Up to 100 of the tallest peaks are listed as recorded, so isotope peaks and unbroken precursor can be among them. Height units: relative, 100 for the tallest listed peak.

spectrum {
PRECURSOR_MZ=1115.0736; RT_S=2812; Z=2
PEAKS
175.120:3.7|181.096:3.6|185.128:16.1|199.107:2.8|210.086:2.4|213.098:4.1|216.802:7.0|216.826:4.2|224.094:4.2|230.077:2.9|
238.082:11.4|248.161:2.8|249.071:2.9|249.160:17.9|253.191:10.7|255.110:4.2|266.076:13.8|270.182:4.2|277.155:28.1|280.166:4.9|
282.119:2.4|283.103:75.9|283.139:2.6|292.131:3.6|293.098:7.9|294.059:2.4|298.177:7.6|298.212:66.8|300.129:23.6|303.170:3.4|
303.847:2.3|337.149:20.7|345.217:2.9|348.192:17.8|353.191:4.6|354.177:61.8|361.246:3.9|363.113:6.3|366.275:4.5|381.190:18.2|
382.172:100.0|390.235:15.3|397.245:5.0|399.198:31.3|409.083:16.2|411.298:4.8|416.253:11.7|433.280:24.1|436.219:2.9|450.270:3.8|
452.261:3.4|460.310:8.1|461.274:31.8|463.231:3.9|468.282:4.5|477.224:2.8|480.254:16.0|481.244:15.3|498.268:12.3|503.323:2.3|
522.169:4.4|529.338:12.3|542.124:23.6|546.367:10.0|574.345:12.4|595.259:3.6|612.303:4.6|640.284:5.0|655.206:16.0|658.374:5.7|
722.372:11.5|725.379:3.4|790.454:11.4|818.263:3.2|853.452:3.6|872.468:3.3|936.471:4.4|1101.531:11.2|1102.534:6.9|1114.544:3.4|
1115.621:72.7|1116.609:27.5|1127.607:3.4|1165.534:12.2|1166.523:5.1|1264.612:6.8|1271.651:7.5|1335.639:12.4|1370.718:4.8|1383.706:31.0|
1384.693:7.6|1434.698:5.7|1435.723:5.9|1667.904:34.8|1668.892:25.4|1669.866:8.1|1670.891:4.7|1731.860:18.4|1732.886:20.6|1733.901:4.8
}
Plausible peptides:
- [+57.0215]-QNVVPTVVAVGGDVDM[+15.9949]DVLTK: 0.70
Peak assignments:
248.161 y2
361.246 y3
460.310 y4
722.372 y6
936.471 y8
1165.534 y11
1264.612 y12
1335.639 y13
1434.698 y14
1731.860 y17
300.129 b2
399.198 b3
498.268 b4
658.374 y6-CH4SO
872.468 y8-CH4SO
1271.651 y13-CH4SO
1370.718 y14-CH4SO
282.119 b2-H2O
283.103 b2-NH3
381.190 b3-H2O
382.172 b3-NH3
480.254 b4-H2O
481.244 b4-NH3
230.077 int. GGD
270.182 int. VVA
280.166 int. VPT-H2O
298.177 int. VPT
397.245 int. VVPT
468.282 int. PTVVA

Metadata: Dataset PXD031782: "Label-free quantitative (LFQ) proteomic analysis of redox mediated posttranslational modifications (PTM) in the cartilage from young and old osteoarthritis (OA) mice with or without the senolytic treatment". Sample species: Mus musculus. Sample details: strain: C57BL/6; material: knee joint cartilage; health: osteoarthritis (anterior cruciate ligament transection). Proteolysis: trypsin. Acquisition was done on Q Exactive HF.